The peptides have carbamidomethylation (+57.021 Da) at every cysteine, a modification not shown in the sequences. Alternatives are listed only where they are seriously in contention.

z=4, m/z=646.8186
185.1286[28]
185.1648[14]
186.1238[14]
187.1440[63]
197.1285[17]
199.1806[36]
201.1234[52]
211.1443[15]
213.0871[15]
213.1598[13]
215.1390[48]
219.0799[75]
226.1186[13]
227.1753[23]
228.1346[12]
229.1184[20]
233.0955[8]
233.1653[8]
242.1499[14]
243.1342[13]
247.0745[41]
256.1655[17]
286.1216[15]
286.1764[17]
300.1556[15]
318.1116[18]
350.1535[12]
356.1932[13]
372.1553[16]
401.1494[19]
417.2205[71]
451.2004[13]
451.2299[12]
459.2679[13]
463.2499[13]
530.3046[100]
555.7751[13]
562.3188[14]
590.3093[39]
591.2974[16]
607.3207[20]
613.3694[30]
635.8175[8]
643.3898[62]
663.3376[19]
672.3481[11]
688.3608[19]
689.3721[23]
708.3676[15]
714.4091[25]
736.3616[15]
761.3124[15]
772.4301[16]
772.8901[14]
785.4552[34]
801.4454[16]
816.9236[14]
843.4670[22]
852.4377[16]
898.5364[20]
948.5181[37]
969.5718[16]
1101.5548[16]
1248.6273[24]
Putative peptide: DMATMFALAAQGKFEEAEIINQR
Match probability: 99%
Close rivals: none found
Formula: C112H178N30O36S2; Monoisotopic mass: 2583.2461 Da; Explained intensity: 39%; Cleavages seen: 11 of 22; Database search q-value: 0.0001; Source protein: 4-hydroxy-tetrahydrodipicolinate synthase (dapA, B6EJT2); Position in protein: 213-235; Species: Aliivibrio salmonicida; Order not fixed by the main ion series: D1-M2, T4-L8, A10-K13, N21-R23
Fragment annotation:
417.22,y3
530.30,y4
643.39,y5
772.43,y6
843.47,y7
1101.55,y9
1248.63,y10
816.92,y14^2
852.44,y15^2
247.07,b2
318.11,b3
708.37,y12-18^2
772.89,y13-17^2
401.15,b4-18
219.08,a2
256.17,ALA internal
350.15,MFA internal
356.19,INQ internal
451.20,ATMF internal

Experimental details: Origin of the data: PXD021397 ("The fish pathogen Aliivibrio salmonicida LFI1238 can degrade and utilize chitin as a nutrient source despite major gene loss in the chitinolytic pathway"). Sample source (organism): Aliivibrio salmonicida LFI1238. Recorded for this sample: strain: LFI1238; medium: minimal medium with 1% beta-chitin as sole carbon source; time: mid-exponential phase. Digestion: trypsin. Mass spectrometer: Q Exactive. Fragmentation method: HCD.